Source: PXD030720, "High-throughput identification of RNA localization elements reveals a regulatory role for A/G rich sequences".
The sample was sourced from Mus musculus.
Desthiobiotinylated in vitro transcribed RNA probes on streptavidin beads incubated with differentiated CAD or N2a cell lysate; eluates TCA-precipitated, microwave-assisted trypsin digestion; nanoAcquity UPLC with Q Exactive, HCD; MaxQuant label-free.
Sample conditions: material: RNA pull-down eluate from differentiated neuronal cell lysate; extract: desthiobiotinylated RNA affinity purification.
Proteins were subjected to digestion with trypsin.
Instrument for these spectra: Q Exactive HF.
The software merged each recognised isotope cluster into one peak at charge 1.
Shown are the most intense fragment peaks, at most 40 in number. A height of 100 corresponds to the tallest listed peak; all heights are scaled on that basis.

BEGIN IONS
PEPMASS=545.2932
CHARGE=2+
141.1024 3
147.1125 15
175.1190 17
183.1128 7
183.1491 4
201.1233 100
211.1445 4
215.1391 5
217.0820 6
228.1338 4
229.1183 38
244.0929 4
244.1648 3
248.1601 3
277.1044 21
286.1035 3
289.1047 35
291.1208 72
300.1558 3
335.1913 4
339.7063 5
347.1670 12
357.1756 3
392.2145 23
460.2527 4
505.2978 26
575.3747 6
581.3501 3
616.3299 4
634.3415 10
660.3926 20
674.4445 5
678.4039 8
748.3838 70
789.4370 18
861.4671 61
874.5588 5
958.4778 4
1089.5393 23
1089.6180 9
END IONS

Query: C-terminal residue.
K = lysine.

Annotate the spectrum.
- y(1), 147.11
- y(2), 248.16
- y(3), 335.19
- y(4), 392.21
- y(5), 505.30
- y(6), 634.34
- y(7), 748.38
- y(8), 861.47
- b(2), 229.12
- y(6)-H2O, 616.33
- a(2), 201.12
- LN internal, 228.13
- NE internal, 244.09
- ELG internal, 300.16
- LNE internal, 357.18

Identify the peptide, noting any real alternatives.
DLLNELGSTK (secure)